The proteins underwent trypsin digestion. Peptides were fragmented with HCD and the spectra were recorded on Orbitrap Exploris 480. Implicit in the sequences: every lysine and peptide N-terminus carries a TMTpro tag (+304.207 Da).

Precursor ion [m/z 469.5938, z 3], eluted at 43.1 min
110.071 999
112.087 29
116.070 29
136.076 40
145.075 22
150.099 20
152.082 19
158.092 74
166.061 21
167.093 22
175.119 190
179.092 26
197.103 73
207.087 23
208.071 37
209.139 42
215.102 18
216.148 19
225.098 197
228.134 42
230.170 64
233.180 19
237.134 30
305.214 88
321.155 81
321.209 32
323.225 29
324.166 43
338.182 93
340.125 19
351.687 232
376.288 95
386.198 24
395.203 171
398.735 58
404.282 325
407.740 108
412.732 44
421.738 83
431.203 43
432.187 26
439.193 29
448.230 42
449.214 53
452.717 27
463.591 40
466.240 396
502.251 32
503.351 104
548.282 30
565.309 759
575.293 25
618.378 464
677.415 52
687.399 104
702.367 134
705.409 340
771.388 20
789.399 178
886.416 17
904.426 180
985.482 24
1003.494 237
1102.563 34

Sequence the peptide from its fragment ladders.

With m/z 469.5938 and charge 3+, the precursor has a neutral mass of 1405.760 Da.

y ladder (C-terminus first), start = water + proton (19.018):
y1 175.119: +156.101 = R
y2 338.182: +163.063 = Y
y3 466.240: +128.058 = Q
y4 565.309: +99.069 = V
y5 702.367: +137.058 = H
y6 789.399: +87.032 = S
y7 904.426: +115.027 = D
y8 1003.494: +99.068 = V
What remains between the final y ion and the whole peptide (MH+)? 403.27 = V with the terminal +304.21

b ions: N-terminus first, starting mass one proton (1.007):
b1 404.282: +403.275 = V with the terminal +304.21
b2 503.351: +99.069 = V
b3 618.378: +115.027 = D
b4 705.409: +87.031 = S

The match is VVDSHVQYR (calculated mass 1405.764 Da).

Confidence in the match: 0.99
Peak assignments:
110.071: H immonium
565.309: y4
618.378: b3
466.240: y3
705.409: b4
404.282: b1
1003.494: y8
351.687: y5^2
225.098: int. SH
175.119: y1
904.426: y7
789.399: y6
395.203: y6^2
702.367: y5
687.399: b4-18
503.351: b2
376.288: a1
338.182: y2
305.214: intact tag
421.738: b5^2
321.155: y2-17
158.092: y1-17
197.103: int. SH-28
449.214: y3-17
677.415: a4
412.732: b5-18^2
324.166: int. SHV
209.139: int. HV-28
228.134: int. VQ
448.230: y3-18
136.076: Y immonium
463.591: precursor-18^3
502.251: y8^2
548.282: y4-17
237.134: int. HV
112.087: R-17 immonium
439.193: int. VDSH
452.717: y7^2
386.198: y6-18^2
985.482: y8-18
207.087: int. SH-18
771.388: y6-18
340.125: int. DSH
215.102: int. VD
886.416: y7-18